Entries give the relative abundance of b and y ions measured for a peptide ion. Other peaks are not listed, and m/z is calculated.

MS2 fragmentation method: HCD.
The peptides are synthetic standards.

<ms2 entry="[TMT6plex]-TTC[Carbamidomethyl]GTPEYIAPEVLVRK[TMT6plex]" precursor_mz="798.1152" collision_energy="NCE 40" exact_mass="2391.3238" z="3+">
<x>1860.961 1801.042 1642.973 1545.920 1416.878 1323.645 1252.608 1140.730 1139.524 1069.693 1031.564 1009.035 981.040 976.461 972.640 901.025 872.514 847.418 843.598 821.990 773.464 750.365 708.942 649.318 631.445 627.411 592.296 570.869 535.350 532.377 432.266 422.303 376.276 372.768 331.218 316.226</x>
<ab>1 2 21 5 11 9 10 54 37 94 2 2 2 85 6 2 1 1 15 19 2 100 10 32 4 5 18 19 29 6 19 24 54 3 29 1</ab>
<ann>"b15" "y14" "y12" "y11" "y10" "b10" "b9" "y8" "b8" "y7" "y16^2" "b16^2" "y15^2" "b7" "y6" "y14^2" "y13^2" "b6" "y5" "y12^2" "y11^2" "b5" "y10^2" "b4" "y3" "y9^2" "b3" "y8^2" "y7^2" "y2" "b2" "y5^2" "y1" "y4^2" "b1" "y3^2"</ann>
</ms2>

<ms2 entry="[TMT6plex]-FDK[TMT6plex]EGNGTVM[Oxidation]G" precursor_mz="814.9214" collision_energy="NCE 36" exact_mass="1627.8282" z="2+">
<x>1307.700 1206.652 1149.630 1137.577 1035.588 978.566 849.523 777.405 703.888 654.353 603.830 575.319 518.297 492.266 377.239 322.143 223.075</x>
<ab>4 4 6 2 1 4 2 7 52 100 28 18 7 38 10 4 17</ab>
<ann>"b8" "b7" "b6" "y9" "b5" "b4" "b3" "b10^2" "b9^2" "b8^2" "b7^2" "b6^2" "b5^2" "b2" "b1" "y3" "y2"</ann>
</ms2>

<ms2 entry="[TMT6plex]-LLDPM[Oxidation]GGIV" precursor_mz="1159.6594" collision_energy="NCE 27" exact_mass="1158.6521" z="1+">
<x>1042.580 929.496 872.475 817.412 815.453 704.328 668.418 589.301 571.365 456.338 343.254</x>
<ab>11 4 2 2 3 2 1 15 100 10 5</ab>
<ann>"b8" "b7" "b6" "y8" "b5" "y7" "b4" "y6" "b3" "b2" "b1"</ann>
</ms2>

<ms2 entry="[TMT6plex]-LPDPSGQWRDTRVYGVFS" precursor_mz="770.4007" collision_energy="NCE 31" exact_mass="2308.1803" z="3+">
<x>983.974 928.489 877.934 691.357 555.334 343.254 253.118</x>
<ab>11 9 100 14 82 26 6</ab>
<ann>"y17^2" "y8" "y15^2" "b10^2" "b3" "b1" "y2"</ann>
</ms2>

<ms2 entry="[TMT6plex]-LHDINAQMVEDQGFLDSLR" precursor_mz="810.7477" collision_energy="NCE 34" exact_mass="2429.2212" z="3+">
<x>1409.673 1278.632 1179.564 1152.603 1050.521 1021.563 935.495 918.451 893.504 822.467 807.436 750.414 748.374 708.424 603.346 595.340 576.805 511.285 490.262 480.313 447.256 411.737 375.235 354.716 343.254 298.174 288.203 240.660 175.119</x>
<ab>15 31 53 7 33 21 33 14 22 23 34 10 3 22 13 43 22 100 14 9 81 89 40 18 7 24 3 3 16</ab>
<ann>"y12" "y11" "y10" "b8" "y9" "b7" "y8" "y16^2" "b6" "b5" "y7" "y6" "b11^2" "b4" "y5" "b3" "b8^2" "b7^2" "y4" "b2" "b6^2" "b5^2" "y3" "b4^2" "b1" "b3^2" "y2" "b2^2" "y1"</ann>
</ms2>

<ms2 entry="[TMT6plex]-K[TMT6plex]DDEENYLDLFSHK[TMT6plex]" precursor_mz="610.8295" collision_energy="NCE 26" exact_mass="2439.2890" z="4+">
<x>975.546 964.488 920.972 869.928 860.519 847.438 812.414 790.896 747.893 747.435 733.382 689.014 676.840 600.367 595.309 538.287 513.335 488.277 473.766 430.763 409.245 376.276 374.221 351.731 300.687 294.218 257.171</x>
<ab>2 8 9 4 1 33 7 100 1 10 7 4 19 25 13 7 18 2 3 35 12 32 11 8 21 1 15</ab>
<ann>"y6" "b12^2" "b11^2" "y12^2" "y5" "b10^2" "y11^2" "b9^2" "y10^2" "y4" "b8^2" "b13^3" "b7^2" "y3" "b6^2" "b5^2" "y2" "y6^2" "b4^2" "y5^2" "b3^2" "y1" "y4^2" "b2^2" "y3^2" "b1^2" "y2^2"</ann>
</ms2>

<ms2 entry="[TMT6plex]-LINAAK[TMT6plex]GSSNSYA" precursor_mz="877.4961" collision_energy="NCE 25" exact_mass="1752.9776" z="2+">
<x>1411.738 1298.654 1184.611 1126.735 1113.574 1069.713 1042.537 832.972 751.441 712.456 707.925 706.373 685.279 650.903 641.418 607.387 570.381 563.871 535.360 456.338 343.254</x>
<ab>12 15 7 2 8 5 6 100 49 10 27 2 4 8 10 11 10 6 19 25 30</ab>
<ann>"y12" "y11" "y10" "b7" "y9" "b6" "y8" "b12^2" "b11^2" "b5" "b10^2" "y12^2" "y7" "b9^2" "b4" "b8^2" "b3" "b7^2" "b6^2" "b2" "b1"</ann>
</ms2>

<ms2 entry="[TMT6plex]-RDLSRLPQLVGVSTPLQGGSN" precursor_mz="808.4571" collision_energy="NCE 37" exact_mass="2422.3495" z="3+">
<x>1102.639 1074.129 1045.618 981.589 970.600 925.047 876.520 857.515 825.996 782.480 732.946 704.435 701.414 672.331 654.901 614.382 598.359 575.278 501.298 485.803 462.194 429.261 386.271 334.136 277.114 251.153 220.093 133.061</x>
<ab>4 5 19 38 1 10 45 2 21 26 30 16 2 18 14 1 11 1 20 2 21 7 17 23 13 5 66 100</ab>
<ann>"b19^2" "b18^2" "b17^2" "b16^2" "b6" "b15^2" "b14^2" "b5" "b13^2" "b12^2" "b11^2" "b10^2" "b4" "y7" "b9^2" "b3" "b8^2" "y6" "b2" "b6^2" "y5" "b5^2" "b1" "y4" "y3" "b2^2" "y2" "y1"</ann>
</ms2>

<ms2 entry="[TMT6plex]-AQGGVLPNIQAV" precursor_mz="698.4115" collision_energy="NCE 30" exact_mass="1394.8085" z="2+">
<x>1079.641 967.557 966.557 755.461 754.446 642.377 641.362 543.309 430.266 429.266 317.182 301.207 118.086</x>
<ab>10 13 23 100 2 35 7 4 1 2 5 1 4</ab>
<ann>"b9" "y10" "b8" "b6" "y7" "b5" "y6" "b4" "y4" "b2" "y3" "b1" "y1"</ann>
</ms2>

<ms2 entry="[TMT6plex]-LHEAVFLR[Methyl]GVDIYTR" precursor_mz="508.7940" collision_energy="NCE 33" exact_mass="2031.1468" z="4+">
<x>823.431 779.461 776.928 766.409 740.927 712.406 680.393 676.888 667.341 627.354 609.356 605.369 563.974 553.819 552.314 497.277 494.287 480.313 439.230 390.234 343.254 340.700 305.182 276.167 240.660 175.119</x>
<ab>8 2 33 3 15 79 13 72 7 100 12 2 3 24 31 5 7 74 10 9 44 71 89 4 57 12</ab>
<ann>"y7" "b5" "y13^2" "y6" "b11^2" "y12^2" "b4" "y11^2" "y5" "y10^2" "b3" "b8^2" "y14^3" "y9^2" "y4" "y8^2" "b11^3" "b2" "y3" "b5^2" "b1" "b4^2" "b3^2" "y2" "b2^2" "y1"</ann>
</ms2>